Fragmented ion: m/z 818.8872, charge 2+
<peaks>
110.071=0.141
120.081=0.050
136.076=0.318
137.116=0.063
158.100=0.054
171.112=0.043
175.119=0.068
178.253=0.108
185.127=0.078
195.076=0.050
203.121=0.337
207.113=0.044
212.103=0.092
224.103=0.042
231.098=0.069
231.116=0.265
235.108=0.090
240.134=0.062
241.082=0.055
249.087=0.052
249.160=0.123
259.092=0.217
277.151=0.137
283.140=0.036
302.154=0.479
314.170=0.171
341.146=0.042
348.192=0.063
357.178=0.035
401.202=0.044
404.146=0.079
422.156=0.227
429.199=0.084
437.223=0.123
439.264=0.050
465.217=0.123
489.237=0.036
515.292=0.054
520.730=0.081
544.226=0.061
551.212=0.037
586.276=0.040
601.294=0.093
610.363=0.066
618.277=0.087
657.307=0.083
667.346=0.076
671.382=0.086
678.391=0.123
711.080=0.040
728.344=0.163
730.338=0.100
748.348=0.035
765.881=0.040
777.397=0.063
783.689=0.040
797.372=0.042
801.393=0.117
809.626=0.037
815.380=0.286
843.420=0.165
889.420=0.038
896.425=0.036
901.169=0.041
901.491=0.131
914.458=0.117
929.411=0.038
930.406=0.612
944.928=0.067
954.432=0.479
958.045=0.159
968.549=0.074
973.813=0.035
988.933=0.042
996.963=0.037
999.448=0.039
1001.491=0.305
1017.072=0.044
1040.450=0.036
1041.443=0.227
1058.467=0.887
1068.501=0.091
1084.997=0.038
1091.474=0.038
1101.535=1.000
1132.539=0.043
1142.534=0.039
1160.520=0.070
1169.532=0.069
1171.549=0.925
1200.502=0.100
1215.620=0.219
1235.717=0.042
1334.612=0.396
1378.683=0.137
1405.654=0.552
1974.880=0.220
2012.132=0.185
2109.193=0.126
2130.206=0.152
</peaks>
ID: EEYITSALESTEEK[Label:13C(6)15N(2)] (prob. 0.99)
Chemical formula: C63[13C]6H109N13[15N]2O30
Theoretical neutral mass: 1635.7607 Da
Explained intensity: 16%
Protein match: Kinesin-like protein KIF11 (KIF11, P52732)
Residues: 478-491
Organism: Homo sapiens
Measured neutral mass: 1635.760 Da
Order taken from the database: I4-T5, S10-K14
Labelled peaks: 136.076 [immonium Y], 137.116 [y1-H2O], 231.098 [a2], 241.082 [b2-H2O], 259.092 [b2], 404.146 [b3-H2O], 422.156 [b3], 601.294 [y5], 618.277 [b5-H2O], 730.338 [y6], 843.420 [y7], 914.458 [y8], 1001.491 [y9], 1215.620 [y11], 1378.683 [y12]

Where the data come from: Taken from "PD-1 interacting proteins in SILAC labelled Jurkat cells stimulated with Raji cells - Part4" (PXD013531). Sampled organism(s): Homo sapiens. Recorded for this sample: strain: Jurkat T cells with heavy-labelled Raji B cells; material: PD-1-OST affinity-purified complexes from cell lysate; extract: Strep-Tactin affinity purification. Digestion: trypsin. Measured on Orbitrap Fusion Lumos. Fragment m/z values are singly charged equivalents where a charge could be assigned, and as recorded otherwise.